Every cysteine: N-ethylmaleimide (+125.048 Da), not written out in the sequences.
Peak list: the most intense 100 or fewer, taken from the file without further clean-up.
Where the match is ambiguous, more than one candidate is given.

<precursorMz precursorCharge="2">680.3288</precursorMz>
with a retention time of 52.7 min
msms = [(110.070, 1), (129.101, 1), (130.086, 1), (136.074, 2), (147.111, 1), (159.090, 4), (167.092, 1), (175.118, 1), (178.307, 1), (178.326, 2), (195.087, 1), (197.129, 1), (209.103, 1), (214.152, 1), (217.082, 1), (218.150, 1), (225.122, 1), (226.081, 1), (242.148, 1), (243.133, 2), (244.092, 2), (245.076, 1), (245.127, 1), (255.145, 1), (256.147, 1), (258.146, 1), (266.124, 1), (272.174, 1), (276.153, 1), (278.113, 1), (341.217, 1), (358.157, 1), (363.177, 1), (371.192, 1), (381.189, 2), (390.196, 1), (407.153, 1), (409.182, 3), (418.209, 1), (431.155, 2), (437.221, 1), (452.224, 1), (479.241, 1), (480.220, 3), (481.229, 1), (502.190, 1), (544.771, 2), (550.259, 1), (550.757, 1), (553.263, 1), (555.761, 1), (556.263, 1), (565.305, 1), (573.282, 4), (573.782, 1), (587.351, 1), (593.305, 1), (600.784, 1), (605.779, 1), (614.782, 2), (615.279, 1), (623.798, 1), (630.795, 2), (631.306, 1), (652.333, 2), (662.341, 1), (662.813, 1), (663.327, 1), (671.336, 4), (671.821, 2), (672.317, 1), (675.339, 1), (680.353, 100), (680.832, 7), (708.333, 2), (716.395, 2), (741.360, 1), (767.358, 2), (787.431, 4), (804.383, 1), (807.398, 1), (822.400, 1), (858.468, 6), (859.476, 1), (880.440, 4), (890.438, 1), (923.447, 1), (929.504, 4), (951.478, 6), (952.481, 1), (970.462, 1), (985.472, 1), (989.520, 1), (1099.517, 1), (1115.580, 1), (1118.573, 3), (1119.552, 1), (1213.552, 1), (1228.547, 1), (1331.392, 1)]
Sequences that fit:
- DEWAAAEAQVAAK [very high]
Molecular formula: C59H90N16O21 | Precursor mass error: -2.6 ppm | Share of listed intensity explained: 17% | Bonds covered: 8 of 12 | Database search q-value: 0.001 | Order not fixed by the main ion series: D1-E2, A8-A11
Fragment annotation: y9 858.468 | parent-H2O++ 671.336 | imm(W) 159.090 | y8 787.431 | y10 929.504 | b3 431.155 | y7 716.395 | parent-NH3++ 671.821 | y1 147.111 | b4 502.190 | VAA internal 242.148 | b2 245.076 | b12 1213.552 | y6 587.351 | y9 isotope 859.476 | y1-H2O 129.101 | y11 1115.580 | parent-NH3++ isotope 672.317 | y1-NH3 130.086 | a2 217.082 | y2 218.150

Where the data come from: The study covers Yarrowia lipolytica and Rhodotorula toruloides. The sample: strain: IFO0880; material: cells; method: label-free data-dependent acquisition, Orbitrap Fusion Lumos. Proteins were digested with trypsin. Fragmentation by HCD.